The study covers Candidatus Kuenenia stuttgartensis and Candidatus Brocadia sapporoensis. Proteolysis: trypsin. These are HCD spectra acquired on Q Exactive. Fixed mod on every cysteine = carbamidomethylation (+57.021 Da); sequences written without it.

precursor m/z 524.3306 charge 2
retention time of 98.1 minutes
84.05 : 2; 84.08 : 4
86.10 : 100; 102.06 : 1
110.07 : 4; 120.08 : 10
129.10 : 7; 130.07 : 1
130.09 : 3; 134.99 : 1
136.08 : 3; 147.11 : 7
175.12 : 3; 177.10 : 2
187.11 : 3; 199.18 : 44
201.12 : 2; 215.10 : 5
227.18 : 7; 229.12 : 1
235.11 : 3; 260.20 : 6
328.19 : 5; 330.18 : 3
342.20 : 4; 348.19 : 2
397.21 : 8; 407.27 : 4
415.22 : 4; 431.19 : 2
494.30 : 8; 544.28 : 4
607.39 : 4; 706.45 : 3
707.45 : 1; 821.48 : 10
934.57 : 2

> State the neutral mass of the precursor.
That works out to 1046.647 Da: (m/z − 1.00728) × 2.

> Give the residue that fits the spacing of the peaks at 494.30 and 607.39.
The separation is 113.09, consistent with leucine or isoleucine (L/I) at residue mass 113.08.

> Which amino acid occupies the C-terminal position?
Lysine (K)

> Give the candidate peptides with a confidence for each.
{"LIDVISFLK": "99%"}

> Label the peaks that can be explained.
- y1, 147.11
- y2, 260.20
- y3, 407.27
- y4, 494.30
- y5, 607.39
- y6, 706.45
- y7, 821.48
- y8, 934.57
- b2, 227.18
- b3, 342.20
- y1-H2O, 129.10
- y1-NH3, 130.09
- a2, 199.18
- DV-CO internal, 187.11
- IS internal, 201.12
- DV internal, 215.10
- ID internal, 229.12
- SF internal, 235.11
- IDV internal, 328.19
- ISF-H2O internal, 330.18
- ISF internal, 348.19
- DVIS internal, 415.22
- immonium K-NH3, 84.08
- immonium L/I, 86.10
- immonium F, 120.08

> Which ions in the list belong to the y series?
y1, y2, y3, y4, y5, y6, y7 and y8.

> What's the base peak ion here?
The peak at m/z 86.10 is assigned to immonium L/I, which represents the immonium ion of leucine or isoleucine.

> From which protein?
Strongly similar to NADH dehydrogenase I chain C/D (nuoCD, A0A2C9CLC6, Kuenenia stuttgartiensis), residues 38 to 46; it is shared, with other genes numbering 1.

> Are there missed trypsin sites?
Zero missed sites.